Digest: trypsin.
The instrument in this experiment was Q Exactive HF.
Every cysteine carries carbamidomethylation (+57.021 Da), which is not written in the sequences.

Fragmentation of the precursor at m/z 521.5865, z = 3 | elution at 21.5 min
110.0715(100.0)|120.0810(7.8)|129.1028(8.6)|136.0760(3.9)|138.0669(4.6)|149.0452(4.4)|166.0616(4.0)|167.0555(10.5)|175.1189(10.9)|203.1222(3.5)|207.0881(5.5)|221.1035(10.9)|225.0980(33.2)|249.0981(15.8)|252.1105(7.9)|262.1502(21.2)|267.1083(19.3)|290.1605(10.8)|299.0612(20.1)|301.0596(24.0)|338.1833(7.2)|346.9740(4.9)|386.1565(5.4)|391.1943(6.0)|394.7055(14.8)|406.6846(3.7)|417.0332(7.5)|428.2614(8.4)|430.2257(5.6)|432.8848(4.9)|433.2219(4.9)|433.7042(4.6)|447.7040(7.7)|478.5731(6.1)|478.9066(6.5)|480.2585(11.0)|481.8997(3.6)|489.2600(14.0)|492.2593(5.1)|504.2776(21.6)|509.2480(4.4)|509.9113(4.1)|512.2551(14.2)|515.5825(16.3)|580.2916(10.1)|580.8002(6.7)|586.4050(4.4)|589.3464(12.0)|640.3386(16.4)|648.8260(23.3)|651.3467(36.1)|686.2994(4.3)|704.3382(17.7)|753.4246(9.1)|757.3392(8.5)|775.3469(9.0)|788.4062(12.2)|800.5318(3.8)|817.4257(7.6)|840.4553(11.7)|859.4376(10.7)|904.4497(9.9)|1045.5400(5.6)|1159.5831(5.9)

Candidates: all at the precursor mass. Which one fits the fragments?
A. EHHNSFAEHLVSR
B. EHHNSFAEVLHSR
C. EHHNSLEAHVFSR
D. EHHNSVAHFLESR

Answer: D
Matched b and y ions by option: 7 for A, 7 for B, 7 for C and 15 for D.

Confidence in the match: 0.99
Peak assignments: 175.1189 (y1), 262.1502 (y2), 391.1943 (y3), 504.2776 (y4), 651.3467 (y5), 788.4062 (y6), 394.7055 (y6 2+), 859.4376 (y7), 430.2257 (y7 2+), 1045.5400 (y9), 1159.5831 (y10), 580.2916 (y10 2+), 648.8260 (y11 2+), 432.8848 (y11 3+), 478.5731 (y12 3+), 267.1083 (b2), 775.3469 (b7), 249.0981 (b2-H2O), 386.1565 (b3-H2O), 686.2994 (b6-H2O), 757.3392 (b7-H2O), 447.7040 (b8-H2O 2+), 515.5825 (precursor-H2O 3+), 252.1105 (internal HN), 110.0715 (immonium H), 120.0810 (immonium F), 433.2219 (y11 3+ isotope), 478.9066 (y12 3+ isotope)
Likely interfering peptide: HSLPDGLM[+15.9949]R (2+, m/z 521.26): 225.0980 (b2), 338.1833 (b3), 492.2593 (y4), 704.3382 (y6), 817.4257 (y7), 904.4497 (y8)